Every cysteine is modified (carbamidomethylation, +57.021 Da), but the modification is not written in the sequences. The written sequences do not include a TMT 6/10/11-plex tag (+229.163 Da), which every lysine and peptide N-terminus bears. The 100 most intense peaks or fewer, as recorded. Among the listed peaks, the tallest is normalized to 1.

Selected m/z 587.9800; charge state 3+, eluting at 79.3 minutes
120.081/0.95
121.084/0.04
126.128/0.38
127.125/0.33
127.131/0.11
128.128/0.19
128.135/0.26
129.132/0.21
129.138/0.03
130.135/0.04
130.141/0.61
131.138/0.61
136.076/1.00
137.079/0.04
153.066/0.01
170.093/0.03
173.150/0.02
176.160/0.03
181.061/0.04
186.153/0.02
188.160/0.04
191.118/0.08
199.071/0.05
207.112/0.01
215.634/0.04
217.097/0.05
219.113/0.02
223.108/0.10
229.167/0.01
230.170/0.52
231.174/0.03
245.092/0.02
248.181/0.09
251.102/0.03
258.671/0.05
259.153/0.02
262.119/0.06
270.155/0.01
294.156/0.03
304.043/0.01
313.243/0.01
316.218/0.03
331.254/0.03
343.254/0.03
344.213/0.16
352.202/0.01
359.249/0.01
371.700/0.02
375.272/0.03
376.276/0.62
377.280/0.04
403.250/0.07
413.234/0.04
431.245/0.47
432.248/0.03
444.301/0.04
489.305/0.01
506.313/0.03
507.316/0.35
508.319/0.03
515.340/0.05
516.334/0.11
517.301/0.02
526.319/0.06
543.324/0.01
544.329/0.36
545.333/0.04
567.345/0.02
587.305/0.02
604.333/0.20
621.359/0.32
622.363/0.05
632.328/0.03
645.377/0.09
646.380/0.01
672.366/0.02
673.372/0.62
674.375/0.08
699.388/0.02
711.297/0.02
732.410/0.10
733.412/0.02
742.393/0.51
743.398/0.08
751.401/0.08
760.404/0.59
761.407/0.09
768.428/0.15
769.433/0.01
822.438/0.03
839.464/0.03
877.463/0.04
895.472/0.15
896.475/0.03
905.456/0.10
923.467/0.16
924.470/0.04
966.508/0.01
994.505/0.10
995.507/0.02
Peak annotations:
120.081,F immonium
121.084,F immonium iso1
126.128,reporter
127.125,reporter
127.131,reporter
128.128,reporter
128.135,reporter
129.132,reporter
129.138,reporter
130.135,reporter
130.141,reporter
131.138,reporter
136.076,Y immonium
137.079,Y immonium iso1
191.118,internal AF-CO
219.113,internal AF
223.108,internal SY-CO
230.170,whole tag
231.174,whole tag iso1
251.102,internal SY
262.119,internal FN
316.218,a1
344.213,b1
359.249,y1-NH3
376.276,y1
377.280,y1 iso1
403.250,a2
413.234,b2-H2O
431.245,b2
432.248,b2 iso1
489.305,y2-H2O
507.316,y2
508.319,y2 iso1
516.334,a3
526.319,b3-H2O
544.329,b3
545.333,b3 iso1
604.333,y3-NH3
621.359,y3
622.363,y3 iso1
645.377,a4
646.380,a4 iso1
673.372,b4
674.375,b4 iso1
732.410,a5
733.412,a5 iso1
742.393,b5-H2O
743.398,b5-H2O iso1
751.401,y4-NH3
760.404,b5
761.407,b5 iso1
768.428,y4
769.433,y4 iso1
822.438,y5-NH3
839.464,y5
895.472,a6
896.475,a6 iso1
905.456,b6-H2O
923.467,b6
924.470,b6 iso1
966.508,a7
994.505,b7
995.507,b7 iso1
Peptide candidates: {"NSLESYAFNMK": "firm, 99%"}
PTMs: only the fixed ones
Cleavages seen: 10 of 10
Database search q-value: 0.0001
Species: Mus musculus
Neutral mass: 1760.918 Da
Stretches of unproven order: none

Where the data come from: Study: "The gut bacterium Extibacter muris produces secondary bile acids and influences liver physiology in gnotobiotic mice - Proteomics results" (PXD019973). organism=Mus musculus. The sample: material: liver. The digest was prepared with trypsin. Acquisition was done on Q Exactive HF.